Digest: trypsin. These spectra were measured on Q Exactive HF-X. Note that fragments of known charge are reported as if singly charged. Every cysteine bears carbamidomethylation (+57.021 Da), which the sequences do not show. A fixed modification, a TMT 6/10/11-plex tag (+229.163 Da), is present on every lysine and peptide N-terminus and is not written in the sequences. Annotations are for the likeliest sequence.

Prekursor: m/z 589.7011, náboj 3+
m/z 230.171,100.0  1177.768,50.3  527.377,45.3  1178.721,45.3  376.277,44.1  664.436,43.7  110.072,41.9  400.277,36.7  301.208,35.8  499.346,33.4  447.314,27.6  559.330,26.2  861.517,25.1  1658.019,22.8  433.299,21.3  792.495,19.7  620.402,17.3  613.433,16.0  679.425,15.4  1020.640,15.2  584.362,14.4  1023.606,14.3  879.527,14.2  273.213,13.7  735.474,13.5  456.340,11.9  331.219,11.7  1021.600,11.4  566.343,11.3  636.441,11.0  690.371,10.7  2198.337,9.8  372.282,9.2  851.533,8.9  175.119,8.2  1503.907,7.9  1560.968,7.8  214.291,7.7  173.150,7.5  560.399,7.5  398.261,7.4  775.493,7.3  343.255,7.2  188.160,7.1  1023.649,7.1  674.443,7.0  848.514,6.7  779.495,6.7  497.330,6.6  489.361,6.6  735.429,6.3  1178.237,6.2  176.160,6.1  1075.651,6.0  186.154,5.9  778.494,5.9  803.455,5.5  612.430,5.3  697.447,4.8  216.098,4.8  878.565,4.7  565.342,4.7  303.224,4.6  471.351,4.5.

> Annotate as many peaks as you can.
y1+ (376.277), y2+ (447.314), y3+ (560.399), y4+ (674.443), y5+ (775.493), b1+ (343.255), b2+ (456.340), b3+ (527.377), b4+ (664.436), b5+ (735.474), b6+ (792.495), b7+ (879.527), b7-H2O+ (861.517), b9-H2O+ (1075.651), a4+ (636.441), a7+ (851.533), internal AGS (216.098), imm. H (110.072), whole tag (230.171)

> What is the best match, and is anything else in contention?
LIAHAGSLTNLAK
Reliability: 99%

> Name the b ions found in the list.
b1, b2, b3, b4, b5, b6 and b7.

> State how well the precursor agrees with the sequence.
The expected m/z is 589.7013, making the error -0.3 ppm.